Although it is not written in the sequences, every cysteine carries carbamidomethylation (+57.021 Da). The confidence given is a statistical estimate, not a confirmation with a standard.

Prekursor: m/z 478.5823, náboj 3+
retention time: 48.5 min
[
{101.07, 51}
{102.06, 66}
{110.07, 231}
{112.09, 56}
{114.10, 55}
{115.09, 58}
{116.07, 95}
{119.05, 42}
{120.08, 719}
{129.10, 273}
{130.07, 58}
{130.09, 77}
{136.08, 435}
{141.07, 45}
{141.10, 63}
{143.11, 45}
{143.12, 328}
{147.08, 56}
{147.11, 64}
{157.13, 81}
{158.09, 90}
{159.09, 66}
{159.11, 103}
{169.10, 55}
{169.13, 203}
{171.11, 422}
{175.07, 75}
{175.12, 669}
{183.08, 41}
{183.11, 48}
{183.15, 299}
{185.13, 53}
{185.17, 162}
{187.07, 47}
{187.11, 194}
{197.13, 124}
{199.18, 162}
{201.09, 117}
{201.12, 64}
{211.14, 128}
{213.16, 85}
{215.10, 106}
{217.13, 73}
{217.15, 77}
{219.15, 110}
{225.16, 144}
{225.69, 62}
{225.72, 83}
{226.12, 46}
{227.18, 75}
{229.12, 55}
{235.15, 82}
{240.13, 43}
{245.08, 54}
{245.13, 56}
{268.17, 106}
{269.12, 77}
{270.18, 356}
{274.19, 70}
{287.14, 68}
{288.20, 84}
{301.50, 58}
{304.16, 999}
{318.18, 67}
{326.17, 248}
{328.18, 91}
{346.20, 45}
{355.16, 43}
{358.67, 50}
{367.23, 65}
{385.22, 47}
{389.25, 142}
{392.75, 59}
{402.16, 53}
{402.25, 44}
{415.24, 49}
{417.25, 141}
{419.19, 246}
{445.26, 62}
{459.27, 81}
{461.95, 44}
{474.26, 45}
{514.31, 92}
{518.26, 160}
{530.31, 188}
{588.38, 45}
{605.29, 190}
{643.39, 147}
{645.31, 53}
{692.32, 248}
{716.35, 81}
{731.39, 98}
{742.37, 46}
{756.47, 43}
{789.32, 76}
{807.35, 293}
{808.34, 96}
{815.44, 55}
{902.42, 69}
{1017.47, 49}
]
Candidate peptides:
1. VAVFPLDSSVDER - 99%
Mods: none | Monoisotopic mass: 1432.7198 Da | Error: +3.7 ppm | Share of listed intensity explained: 56% | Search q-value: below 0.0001 | From protein: SCO5389 family protein (OGH68_25140, A0ABY6IER8) | Protein positions: 97-109 | Protein's organism: Streptomyces peucetius | Residues whose order the peaks leave open: V1-A2
What each peak is: y2 at 304.16; imm(F) at 120.08; y1 at 175.12; b2 at 171.11; b3 at 270.18; a2 at 143.12; internal PL-CO at 183.15; y7 at 807.35; internal PLD at 326.17; y6 at 692.32; y3 at 419.19; internal SV at 187.11; y5 at 605.29; y4 at 518.26; a4 at 389.25; b4 at 417.25; internal PL at 211.14; internal VD at 215.10; internal SV-CO at 159.11; b5 at 514.31; y1-NH3 at 158.09; internal SS at 175.07; internal FP-CO at 217.13; y8-H2O at 902.42; y2-NH3 at 287.14; internal AVF at 318.18; imm(E) at 102.06; internal LD-CO at 201.12; internal SS-CO at 147.08; internal FP at 245.13; imm(R-NH3) at 112.09; internal LD at 229.12; internal SV-H2O at 169.10; internal DE at 245.08; y3-NH3 at 402.16

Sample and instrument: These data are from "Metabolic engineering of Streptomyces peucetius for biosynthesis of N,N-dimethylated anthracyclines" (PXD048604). Species: Streptomyces peucetius subsp. caesius. The digestion used trypsin. Instrument = Q Exactive HF; fragmentation = HCD.